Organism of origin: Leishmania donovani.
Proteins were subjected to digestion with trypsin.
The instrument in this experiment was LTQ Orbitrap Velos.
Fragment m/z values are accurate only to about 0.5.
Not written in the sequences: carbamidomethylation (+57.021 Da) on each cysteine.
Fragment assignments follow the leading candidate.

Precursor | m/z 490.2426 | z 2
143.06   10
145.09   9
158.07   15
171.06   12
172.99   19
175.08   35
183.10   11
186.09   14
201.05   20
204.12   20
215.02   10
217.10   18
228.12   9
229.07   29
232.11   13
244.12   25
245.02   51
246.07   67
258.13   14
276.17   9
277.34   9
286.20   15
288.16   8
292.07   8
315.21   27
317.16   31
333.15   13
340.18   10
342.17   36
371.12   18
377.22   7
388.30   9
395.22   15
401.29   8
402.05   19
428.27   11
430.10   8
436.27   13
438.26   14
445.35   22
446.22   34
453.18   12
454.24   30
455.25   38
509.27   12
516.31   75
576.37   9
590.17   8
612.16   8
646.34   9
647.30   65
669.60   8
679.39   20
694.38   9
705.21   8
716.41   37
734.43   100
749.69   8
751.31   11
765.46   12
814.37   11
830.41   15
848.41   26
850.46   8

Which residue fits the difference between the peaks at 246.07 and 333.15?
A residue mass of 87.03, that of serine (S), matches the observed gap of 87.08.

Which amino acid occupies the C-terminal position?
K = lysine.

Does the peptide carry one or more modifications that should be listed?
No, nothing to report.

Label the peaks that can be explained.
mz,ion
204.12,y2 +GK
317.16,y3 +L
445.35,y4 +Q
516.31,y5 +A
647.30,y6 +M
734.43,y7 +S
848.41,y8 +N
246.07,b2 +MN
333.15,b3 +S
186.09,y2-18
428.27,y4-17
830.41,y8-18
228.12,b2-18
229.07,b2-17
446.22,b4-18

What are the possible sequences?
MNSMAQLGK
Confidence: 99%

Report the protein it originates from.
Fructose-bisphosphate aldolase (CGC21_12970, A0A3Q8IFX2), residues 343 to 351 (other genes whose proteins hold it: 2).